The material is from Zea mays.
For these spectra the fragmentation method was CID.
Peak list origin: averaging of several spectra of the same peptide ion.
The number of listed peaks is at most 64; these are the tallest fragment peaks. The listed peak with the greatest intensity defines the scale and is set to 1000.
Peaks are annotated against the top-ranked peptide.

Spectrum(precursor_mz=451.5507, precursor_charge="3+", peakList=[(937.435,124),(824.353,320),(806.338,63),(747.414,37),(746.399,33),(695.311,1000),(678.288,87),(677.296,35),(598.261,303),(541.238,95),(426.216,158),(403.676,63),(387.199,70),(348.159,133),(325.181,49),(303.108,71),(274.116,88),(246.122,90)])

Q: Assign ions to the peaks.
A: 246.122 internal-C(+57.02)L-CO; 274.116 internal-C(+57.02)L; 303.108 b3; 348.159 y6 2+; 387.199 internal-C(+57.02)LL; 403.676 y7-H2O 2+; 426.216 y3; 541.238 y4; 598.261 y5; 677.296 y6-H2O; 678.288 y6-NH3; 695.311 y6; 806.338 y7-H2O; 824.353 y7; 937.435 y8

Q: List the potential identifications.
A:
  AAC(+57.02)LLEPGDNHR [0.99]